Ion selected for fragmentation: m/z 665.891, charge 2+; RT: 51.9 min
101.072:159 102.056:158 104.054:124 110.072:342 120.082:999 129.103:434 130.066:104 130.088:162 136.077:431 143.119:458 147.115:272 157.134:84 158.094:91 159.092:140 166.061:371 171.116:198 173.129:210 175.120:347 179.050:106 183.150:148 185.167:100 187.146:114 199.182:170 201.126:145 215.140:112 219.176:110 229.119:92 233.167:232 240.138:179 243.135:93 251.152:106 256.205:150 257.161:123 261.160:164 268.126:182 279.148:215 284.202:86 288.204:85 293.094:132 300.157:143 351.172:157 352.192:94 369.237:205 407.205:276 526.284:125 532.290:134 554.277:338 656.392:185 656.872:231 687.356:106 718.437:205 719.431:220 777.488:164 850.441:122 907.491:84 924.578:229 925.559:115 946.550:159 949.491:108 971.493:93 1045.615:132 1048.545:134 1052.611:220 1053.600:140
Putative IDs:
  (+27.99)-HLQFIPVVPPR (90%)
Modifications: formylation on the N-terminus | Calculated monoisotopic mass: 1329.7557 Da | Explained intensity: 35% | Bond coverage: 5 of 10 | From protein: Dystroglycan 1 (DAG1, Q14118) | Location: 715-725 | Observed mass: 1329.767 Da | Order not shown by the fragments: I5-P10
Fragment matches: 101.072 [Imm-Q]; 110.072 [Imm-H]; 120.082 [Imm-F]; 158.094 [y1-NH3]; 166.061 [b1]; 175.120 [y1]; 251.152 [a2]; 279.148 [b2]; 352.192 [y3-NH3]; 407.205 [b3]; 554.277 [b4]; 656.872 [prec-H2O++]; 777.488 [y7]; 924.578 [y8]; 1052.611 [y9]

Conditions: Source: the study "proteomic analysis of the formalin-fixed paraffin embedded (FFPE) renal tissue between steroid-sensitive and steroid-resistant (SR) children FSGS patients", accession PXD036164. Species sampled: Homo sapiens. Digestion of the proteins employed trypsin. MS2 spectra: HCD, acquired on Q Exactive HF.